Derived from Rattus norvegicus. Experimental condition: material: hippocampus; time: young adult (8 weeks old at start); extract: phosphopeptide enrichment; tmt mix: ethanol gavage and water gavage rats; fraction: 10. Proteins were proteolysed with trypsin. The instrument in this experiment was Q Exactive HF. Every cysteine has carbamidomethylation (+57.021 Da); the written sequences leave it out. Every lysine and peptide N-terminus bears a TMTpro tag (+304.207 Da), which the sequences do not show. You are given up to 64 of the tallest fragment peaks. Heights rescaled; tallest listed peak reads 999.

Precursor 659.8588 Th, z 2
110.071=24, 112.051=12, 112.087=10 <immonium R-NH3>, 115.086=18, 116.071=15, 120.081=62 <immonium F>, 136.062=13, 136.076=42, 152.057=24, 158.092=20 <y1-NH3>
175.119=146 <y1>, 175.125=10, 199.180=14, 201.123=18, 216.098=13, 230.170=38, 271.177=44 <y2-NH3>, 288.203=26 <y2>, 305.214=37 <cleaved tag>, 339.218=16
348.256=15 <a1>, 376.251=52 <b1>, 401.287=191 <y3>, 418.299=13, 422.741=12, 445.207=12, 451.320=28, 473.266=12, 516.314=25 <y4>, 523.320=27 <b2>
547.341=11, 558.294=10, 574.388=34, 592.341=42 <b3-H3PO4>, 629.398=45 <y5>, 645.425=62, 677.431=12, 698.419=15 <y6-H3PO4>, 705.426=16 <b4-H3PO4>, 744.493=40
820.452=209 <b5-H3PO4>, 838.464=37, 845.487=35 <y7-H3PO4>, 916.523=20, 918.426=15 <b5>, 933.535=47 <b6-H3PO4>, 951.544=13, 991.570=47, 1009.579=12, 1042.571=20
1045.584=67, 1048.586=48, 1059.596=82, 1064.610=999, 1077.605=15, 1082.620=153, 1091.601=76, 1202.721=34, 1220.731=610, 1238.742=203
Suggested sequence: AFS(ph)IDIIR
Confidence in the match: 0.99
Other contenders: nothing close
Precursor error: +0.9 ppm
Explained intensity: 27%
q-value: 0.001
Source protein: Microtubule-actin cross-linking factor 1 (Macf1, D3ZHV2)
Protein's organism: Rattus norvegicus
Measured neutral mass: 1317.703 Da
Residues whose order the peaks leave open: none